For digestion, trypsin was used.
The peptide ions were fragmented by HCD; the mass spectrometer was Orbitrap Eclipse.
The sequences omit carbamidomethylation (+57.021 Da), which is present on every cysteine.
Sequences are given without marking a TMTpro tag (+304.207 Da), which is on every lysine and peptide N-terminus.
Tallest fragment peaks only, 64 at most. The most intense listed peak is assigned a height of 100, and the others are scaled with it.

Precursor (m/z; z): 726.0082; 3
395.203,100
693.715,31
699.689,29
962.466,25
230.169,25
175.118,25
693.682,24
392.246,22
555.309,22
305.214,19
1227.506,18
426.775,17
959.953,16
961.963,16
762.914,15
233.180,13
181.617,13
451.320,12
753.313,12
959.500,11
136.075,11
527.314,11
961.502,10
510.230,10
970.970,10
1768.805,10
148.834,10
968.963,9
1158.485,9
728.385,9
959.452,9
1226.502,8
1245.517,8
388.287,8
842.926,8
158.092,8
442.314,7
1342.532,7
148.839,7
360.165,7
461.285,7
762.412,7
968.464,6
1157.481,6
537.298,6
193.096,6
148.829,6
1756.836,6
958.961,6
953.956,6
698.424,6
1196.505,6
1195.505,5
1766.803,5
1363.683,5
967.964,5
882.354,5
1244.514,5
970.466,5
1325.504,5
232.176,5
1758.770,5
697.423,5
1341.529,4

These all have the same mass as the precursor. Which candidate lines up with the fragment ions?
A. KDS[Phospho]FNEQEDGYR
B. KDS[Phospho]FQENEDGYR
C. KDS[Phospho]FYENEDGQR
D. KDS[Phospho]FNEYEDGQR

B - KDS[Phospho]FQENEDGYR. Matched b and y ions: 5 for A, 7 for B, 3 for C and 3 for D.

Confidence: 0.99
Peak assignments:
imm Y: 136.075
y1-17: 158.092
y1: 175.118
tag ion: 305.214
y3: 395.203
b2(2+): 426.775
b3-98(2+): 461.285
y4: 510.230
y6: 753.313
y7: 882.354
y9: 1157.481
y10-98: 1226.502
y11-98: 1341.529
y11-98 13C: 1342.532